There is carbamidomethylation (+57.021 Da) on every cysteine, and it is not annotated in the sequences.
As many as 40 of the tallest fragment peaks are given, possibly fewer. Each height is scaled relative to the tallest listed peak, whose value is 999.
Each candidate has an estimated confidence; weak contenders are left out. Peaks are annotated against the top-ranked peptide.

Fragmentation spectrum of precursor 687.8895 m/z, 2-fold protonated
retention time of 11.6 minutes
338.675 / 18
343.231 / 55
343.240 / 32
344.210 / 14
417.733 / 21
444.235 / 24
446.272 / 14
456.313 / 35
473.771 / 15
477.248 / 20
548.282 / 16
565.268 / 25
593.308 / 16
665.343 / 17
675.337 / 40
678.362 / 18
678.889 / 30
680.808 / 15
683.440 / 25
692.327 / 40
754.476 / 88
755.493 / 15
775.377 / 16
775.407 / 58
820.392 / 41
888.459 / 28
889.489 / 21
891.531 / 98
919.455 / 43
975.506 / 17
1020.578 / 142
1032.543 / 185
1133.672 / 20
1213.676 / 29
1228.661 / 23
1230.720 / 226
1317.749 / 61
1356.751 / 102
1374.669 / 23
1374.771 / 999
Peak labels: 343.231 y3 +PVK, 456.313 y4 +L, 683.440 y6 +QV, 754.476 y7 +A, 891.531 y8 +H, 446.272 y8^2+, 1020.578 y9 +E, 1133.672 y10 +I, 1230.720 y11 +P, 1317.749 y12 +S, 692.327 b7, 820.392 b8 +Q, 919.455 b9 +V, 1032.543 b10 +L, 1228.661 b12 +PV, 1213.676 y11-NH3, 678.889 precursor-H2O^2+, 1374.771 precursor, 548.282 int(PIEHA)
Best match: GSPIEHAQVLPVK (99%)
Modifications: none | Monoisotopic mass: 1373.7667 Da | Error: -1.6 ppm | Bond coverage: 11 of 12 | Protein: Cilia- and flagella-associated protein 251 (Cfap251, E9Q743) | Position in protein: 990-1002 | Taxon: Mus musculus

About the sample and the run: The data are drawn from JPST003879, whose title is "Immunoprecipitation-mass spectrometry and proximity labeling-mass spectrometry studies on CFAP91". The sample derives from Mus musculus. Protease used: trypsin.